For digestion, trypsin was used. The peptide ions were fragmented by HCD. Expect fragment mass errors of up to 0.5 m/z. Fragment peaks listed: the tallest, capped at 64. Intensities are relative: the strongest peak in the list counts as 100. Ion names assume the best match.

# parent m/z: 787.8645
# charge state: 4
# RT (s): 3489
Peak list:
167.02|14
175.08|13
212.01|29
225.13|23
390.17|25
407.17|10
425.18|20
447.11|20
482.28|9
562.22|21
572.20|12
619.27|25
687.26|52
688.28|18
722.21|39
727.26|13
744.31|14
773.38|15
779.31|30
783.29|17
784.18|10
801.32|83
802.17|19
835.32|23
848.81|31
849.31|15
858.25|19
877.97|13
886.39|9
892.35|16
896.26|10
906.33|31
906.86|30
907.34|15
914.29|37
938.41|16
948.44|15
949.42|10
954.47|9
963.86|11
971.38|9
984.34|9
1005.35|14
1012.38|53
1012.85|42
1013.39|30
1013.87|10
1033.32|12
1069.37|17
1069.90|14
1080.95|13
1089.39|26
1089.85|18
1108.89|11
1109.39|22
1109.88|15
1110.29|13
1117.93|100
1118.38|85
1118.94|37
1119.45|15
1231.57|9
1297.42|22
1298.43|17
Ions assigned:
m/z 175.08: y1
m/z 390.17: y3
m/z 562.22: y4
m/z 619.27: y5
m/z 779.31: y6
m/z 892.35: y7
m/z 1005.35: y8
m/z 1297.42: y10
m/z 848.81: y13++
m/z 906.33: y14++
m/z 963.86: y15++
m/z 1012.38: y16++
m/z 1069.37: y17++
m/z 1117.93: y18++
m/z 1231.57: y20++
m/z 225.13: b2
m/z 425.18: b4
m/z 572.20: b5
m/z 687.26: b6
m/z 801.32: b7
m/z 914.29: b8
m/z 727.26: b13++
m/z 407.17: b4-H2O
m/z 886.39: a8
m/z 688.28: b6 isotope
m/z 802.17: b7 isotope
m/z 1298.43: y10 isotope
Best match: HSTVFDNLPNPDDRKDYELLC[+57.0215]GD[+57.0215]NTR [very weak]; HSTVFDNLPNPDDRKDYE[+57.0215]LLC[+57.0215]GDNTR [very weak]; HSTVFDNLPNPDDRKD[+57.0215]YELLC[+57.0215]GDNTR [very weak]; HSTVFDNLPNPDDRK[+57.0215]DYELLC[+57.0215]GDNTR [very weak]
Positional isomers that this scan does not fully resolve.
Observed mass: 3147.429 Da